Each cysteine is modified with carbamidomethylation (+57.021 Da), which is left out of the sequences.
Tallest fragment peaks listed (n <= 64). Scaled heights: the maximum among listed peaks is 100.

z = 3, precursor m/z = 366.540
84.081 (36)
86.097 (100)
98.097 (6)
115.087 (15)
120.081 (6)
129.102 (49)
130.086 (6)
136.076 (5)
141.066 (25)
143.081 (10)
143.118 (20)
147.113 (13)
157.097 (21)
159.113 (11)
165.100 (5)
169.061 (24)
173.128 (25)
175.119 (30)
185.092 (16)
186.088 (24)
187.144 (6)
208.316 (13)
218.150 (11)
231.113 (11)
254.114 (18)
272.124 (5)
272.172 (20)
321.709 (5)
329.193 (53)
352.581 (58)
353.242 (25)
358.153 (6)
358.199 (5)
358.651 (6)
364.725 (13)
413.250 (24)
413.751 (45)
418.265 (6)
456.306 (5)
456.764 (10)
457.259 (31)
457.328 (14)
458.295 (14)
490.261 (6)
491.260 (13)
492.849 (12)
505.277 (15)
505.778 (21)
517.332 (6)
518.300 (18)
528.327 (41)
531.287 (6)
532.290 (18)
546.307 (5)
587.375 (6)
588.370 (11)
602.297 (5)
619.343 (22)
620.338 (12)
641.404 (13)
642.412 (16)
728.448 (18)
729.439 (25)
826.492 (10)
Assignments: 86.097: imm(L/I); 329.193: y3; 528.327: y5; 84.081: imm(K-NH3); 175.119: y1; 169.061: b2-NH3; 186.088: b2; 413.250: y8++; 728.448: y7; 254.114: int(SPS-H2O); 505.277: y10-NH3++; 641.404: y6; 364.725: y7++; 456.764: y9++; 165.100: y3++; 272.124: int(SPS)
Sequences that fit:
* ANSPSLAKPGR	99%
PTMs: none
Monoisotopic mass: 1096.5989 Da
Matched intensity: 37%
Bonds covered: 7 of 10
Precursor neutral mass: 1096.598 Da
Residues the ladder does not order: A1-N2, A7-K8, P9-G10

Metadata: organism=Burkholderia sp. H5.7(2011). The protease used was trypsin. The measurements were made on Q Exactive.